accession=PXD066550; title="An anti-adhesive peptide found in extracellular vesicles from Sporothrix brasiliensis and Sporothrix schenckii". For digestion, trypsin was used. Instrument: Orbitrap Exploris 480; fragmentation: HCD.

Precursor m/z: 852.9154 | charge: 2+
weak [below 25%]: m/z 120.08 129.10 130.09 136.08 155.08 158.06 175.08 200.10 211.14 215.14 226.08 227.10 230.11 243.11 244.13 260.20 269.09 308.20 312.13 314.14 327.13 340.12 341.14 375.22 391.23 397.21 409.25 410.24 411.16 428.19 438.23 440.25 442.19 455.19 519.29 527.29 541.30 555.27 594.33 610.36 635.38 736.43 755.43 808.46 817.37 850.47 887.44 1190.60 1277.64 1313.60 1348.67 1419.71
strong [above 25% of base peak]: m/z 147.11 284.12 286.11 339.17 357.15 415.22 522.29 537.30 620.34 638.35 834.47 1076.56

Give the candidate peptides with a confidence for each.
1. (+43.01)-NQAASNPENTIFDIK: 85%
2. anything else: 15%

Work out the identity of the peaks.
F immonium = 120.08, y1-H2O = 129.10, y1-NH3 = 130.09, y1 = 147.11, b1 = 158.06, int QA = 200.10, int TI = 215.14, int PE = 227.10, int AAS = 230.11, y2 = 260.20, b2-NH3 = 269.09, b2 = 286.11, b3-NH3 = 340.12, b3 = 357.15, y3 = 375.22, b4-NH3 = 411.16, b4 = 428.19, int PENT = 442.19, int NPEN = 455.19, y4 = 522.29, int PENTI = 555.27, y5 = 635.38, y6 = 736.43, y7 = 850.47, y9 = 1076.56, y10 = 1190.60, y11 = 1277.64, y12 = 1348.67, y13 = 1419.71

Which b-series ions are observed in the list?
b1, b2, b3 and b4.